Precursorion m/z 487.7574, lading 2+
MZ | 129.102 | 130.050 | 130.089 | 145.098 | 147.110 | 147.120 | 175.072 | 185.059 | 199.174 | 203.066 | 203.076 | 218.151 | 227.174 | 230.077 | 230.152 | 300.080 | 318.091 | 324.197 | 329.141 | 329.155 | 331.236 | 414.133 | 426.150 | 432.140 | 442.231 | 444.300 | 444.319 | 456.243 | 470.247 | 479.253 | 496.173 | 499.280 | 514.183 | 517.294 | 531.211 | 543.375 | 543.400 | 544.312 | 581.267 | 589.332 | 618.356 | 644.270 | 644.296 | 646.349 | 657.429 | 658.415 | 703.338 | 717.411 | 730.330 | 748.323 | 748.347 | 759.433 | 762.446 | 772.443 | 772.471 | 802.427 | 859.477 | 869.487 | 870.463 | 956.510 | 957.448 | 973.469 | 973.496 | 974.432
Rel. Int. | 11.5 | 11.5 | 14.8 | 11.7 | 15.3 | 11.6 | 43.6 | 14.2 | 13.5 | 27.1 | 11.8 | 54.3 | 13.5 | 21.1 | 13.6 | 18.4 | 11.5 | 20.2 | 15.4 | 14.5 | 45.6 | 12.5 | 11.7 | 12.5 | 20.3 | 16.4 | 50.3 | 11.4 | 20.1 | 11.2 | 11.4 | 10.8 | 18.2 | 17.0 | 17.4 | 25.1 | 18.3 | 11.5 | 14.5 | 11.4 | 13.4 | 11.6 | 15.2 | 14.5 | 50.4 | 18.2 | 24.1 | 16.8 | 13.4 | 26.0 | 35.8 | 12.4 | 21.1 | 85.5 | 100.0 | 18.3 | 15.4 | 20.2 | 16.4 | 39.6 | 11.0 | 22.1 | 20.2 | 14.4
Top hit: DSDNVIIAK (confidence 90%)
Mods: none; Molecular formula: C41H71N11O16; Calculated monoisotopic mass: 973.5080 Da; Mass error: -8.0 ppm; Matched intensity: 41%; Protein match: Protein disulfide-isomerase (A0A0K0E899); Residues: 418-426; Protein's organism: Strongyloides stercoralis
Annotated peaks: 147.11: y1, 218.15: y2, 331.24: y3, 444.32: y4, 657.43: y6, 772.44: y7, 859.48: y8, 203.07: b2, 318.09: b3, 432.14: b4, 531.21: b5, 644.30: b6, 129.10: y1-H2O, 130.09: y1-NH3, 185.06: b2-H2O, 300.08: b3-H2O, 414.13: b4-H2O, 514.18: b5-NH3, 175.07: a2, 479.25: parent-NH3(2+), 442.23: internal DNVI

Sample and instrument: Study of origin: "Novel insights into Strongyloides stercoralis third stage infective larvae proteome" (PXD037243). Source species: Strongyloides stercoralis. 10,000 iL3 lysed in RapiGest/TEAB with sonication; reduced (TCEP), alkylated (iodoacetamide), trypsin-digested, C18 cleanup. Micro-LC (Halo C18) and nano-LC (PepMap C18) with TripleTOF 5600+ DDA; searched with ProteinPilot/Mascot against S. stercoralis UniProt. Conditions of this sample: material: infective third-stage larvae (iL3); time: 3 days agar plate culture; extract: RapiGest SF in TEAB lysate, tryptic digest. The proteins underwent trypsin digestion. The mass spectrometer was TripleTOF 5600.